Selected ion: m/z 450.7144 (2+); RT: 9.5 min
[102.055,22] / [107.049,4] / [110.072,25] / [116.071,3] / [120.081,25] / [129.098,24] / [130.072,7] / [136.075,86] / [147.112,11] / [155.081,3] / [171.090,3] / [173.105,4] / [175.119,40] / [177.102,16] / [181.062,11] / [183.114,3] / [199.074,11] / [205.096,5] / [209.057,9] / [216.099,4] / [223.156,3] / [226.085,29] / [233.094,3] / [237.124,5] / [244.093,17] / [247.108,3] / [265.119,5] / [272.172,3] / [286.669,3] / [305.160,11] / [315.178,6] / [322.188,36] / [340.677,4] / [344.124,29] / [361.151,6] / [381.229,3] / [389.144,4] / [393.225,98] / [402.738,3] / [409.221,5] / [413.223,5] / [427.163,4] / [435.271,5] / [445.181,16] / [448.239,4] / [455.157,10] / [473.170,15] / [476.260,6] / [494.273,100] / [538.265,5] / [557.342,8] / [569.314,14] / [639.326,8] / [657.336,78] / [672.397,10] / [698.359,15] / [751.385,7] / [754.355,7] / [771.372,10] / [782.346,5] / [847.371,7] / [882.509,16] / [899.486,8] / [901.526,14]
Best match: ENYTAFR, firm, 99%
Chemical formula: C40H57N11O13
Calculated mass: 899.4137 Da
Precursor mass error: +0.6 ppm
Explained intensity: 61%
Observed mass: 899.414 Da
Order not fixed by the main ion series: none
Labelled peaks: 102.055 is a1 | 120.081 is immonium F | 136.075 is immonium Y | 175.119 is y1 | 216.099 is a2 | 226.085 is b2-H2O | 237.124 is YT-CO internal | 244.093 is b2 | 247.108 is YT-H2O internal | 265.119 is YT internal | 305.160 is y2-NH3 | 322.188 is y2 | 389.144 is b3-H2O | 393.225 is y3 | 476.260 is y4-H2O | 494.273 is y4 | 639.326 is y5-H2O | 657.336 is y5 | 754.355 is y6-NH3 | 771.372 is y6

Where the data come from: Proteins were subjected to digestion with trypsin.